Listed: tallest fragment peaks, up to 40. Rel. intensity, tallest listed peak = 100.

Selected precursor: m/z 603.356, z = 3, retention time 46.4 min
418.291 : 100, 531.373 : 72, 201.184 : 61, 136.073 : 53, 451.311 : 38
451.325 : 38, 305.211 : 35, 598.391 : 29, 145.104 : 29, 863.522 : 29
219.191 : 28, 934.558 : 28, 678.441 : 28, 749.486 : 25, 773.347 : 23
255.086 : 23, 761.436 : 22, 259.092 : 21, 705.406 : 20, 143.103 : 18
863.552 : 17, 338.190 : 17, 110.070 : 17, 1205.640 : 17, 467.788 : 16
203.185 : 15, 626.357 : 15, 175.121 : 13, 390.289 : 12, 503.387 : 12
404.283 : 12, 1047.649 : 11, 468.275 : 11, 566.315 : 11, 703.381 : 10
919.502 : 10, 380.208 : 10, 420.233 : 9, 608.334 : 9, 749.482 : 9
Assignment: [+304.2054]-LIFANAIYFK[+304.2054]
Estimated confidence: 0.99
Other possibilities: -
Formula: C75[13C]14H138N18[15N]2O19
Theoretical neutral mass: 1807.0858 Da
Share of listed intensity explained: 50%
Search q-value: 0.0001
Observed mass: 1807.046 Da
Peak annotations:
418.291 : 100 b1+, 531.373 : 72 b2+, 201.184 : 61 ?, 136.073 : 53 Imm-Y, 451.311 : 38 ?
451.325 : 38 y1+, 305.211 : 35 intact tag, 598.391 : 29 y2+, 145.104 : 29 ?, 863.522 : 29 b5+
219.191 : 28 ?, 934.558 : 28 b6+, 678.441 : 28 b3+, 749.486 : 25 b4+, 773.347 : 23 ?
255.086 : 23 ?, 761.436 : 22 y3+, 259.092 : 21 ?, 705.406 : 20 ?, 143.103 : 18 ?
863.552 : 17 ?, 338.190 : 17 ?, 110.070 : 17 ?, 1205.640 : 17 ?, 467.788 : 16 ?
203.185 : 15 ?, 626.357 : 15 ?, 175.121 : 13 ?, 390.289 : 12 ?, 503.387 : 12 a2+
404.283 : 12 ?, 1047.649 : 11 b7+, 468.275 : 11 ?, 566.315 : 11 ?, 703.381 : 10 ?
919.502 : 10 ?, 380.208 : 10 ?, 420.233 : 9 ?, 608.334 : 9 ?, 749.482 : 9 ?

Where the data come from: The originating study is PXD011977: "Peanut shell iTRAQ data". The sample is from Arachis hypogaea. Recorded for this sample: run type: fraction series; material: shell; extract: high-pH reversed-phase peptide fraction; itraq channels: mixed treatment conditions. Protease used: trypsin. Instrument used: TripleTOF 5600.